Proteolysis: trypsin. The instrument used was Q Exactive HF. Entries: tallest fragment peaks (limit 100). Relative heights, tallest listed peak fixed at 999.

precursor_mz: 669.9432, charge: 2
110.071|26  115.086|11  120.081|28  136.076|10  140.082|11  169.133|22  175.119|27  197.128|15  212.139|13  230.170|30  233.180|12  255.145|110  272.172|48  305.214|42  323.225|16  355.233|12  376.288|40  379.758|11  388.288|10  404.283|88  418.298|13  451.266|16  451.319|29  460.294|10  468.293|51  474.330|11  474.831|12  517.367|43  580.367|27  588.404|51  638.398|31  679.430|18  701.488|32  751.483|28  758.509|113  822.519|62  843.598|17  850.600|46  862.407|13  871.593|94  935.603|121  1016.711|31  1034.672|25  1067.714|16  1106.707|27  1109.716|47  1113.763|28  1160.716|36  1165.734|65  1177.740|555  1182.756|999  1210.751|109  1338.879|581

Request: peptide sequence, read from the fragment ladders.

The neutral mass of the precursor (m/z 669.9432, 2+) is 1337.872 Da.

y-ion series, C-terminus onward, starting at 19.018 (water plus a proton):
y1 175.119: +156.101 = R
y2 272.172: +97.053 = P
y4 468.293: +196.121 = maybe P + V; order not shown
y6 638.398: +170.105 = maybe A + V, or G + L/I; order not shown
y7 751.483: +113.085 = L/I
y8 822.519: +71.036 = A
y9 935.603: +113.084 = L/I
What is left from the last y ion to MH+: 403.28 = V with the terminal +304.21

The b ladder begins at 1.007 (a proton) and is read from the N-terminus:
b1 404.283: +403.276 = V with the terminal +304.21
b2 517.367: +113.084 = L/I
b3 588.404: +71.037 = A
b4 701.488: +113.084 = L/I
b5 758.509: +57.021 = G
b6 871.593: +113.084 = L/I
b8 1067.714: +196.121 = maybe P + V; order not shown
The gap from the last b ion to the whole peptide (MH+, less water) is 253.15, which corresponds to maybe P + R; order not shown

So far the sequence reads (tmtpro)-VLALGL<gap 196.121>PR, with masses in place of the unread parts. Leu and Ile weigh the same, so both are written L.

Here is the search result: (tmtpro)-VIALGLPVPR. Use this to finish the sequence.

The gap of 196.121 is PV, calculated 196.121.
The peptide's calculated mass is 1337.872 Da.

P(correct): 0.99
Explained peaks: 1338.88 prec; 935.60 y9; 758.51 b5; 255.15 y2-NH3; 871.59 b6; 404.28 b1; 822.52 y8; 588.40 b3; 468.29 y4; 272.17 y2; 517.37 b2; 305.21 intact tag; 376.29 a1; 701.49 b4; 638.40 y6; 751.48 y7; 175.12 y1; 843.60 a6; 1067.71 b8; 451.27 y4-NH3; 355.23 internal IALG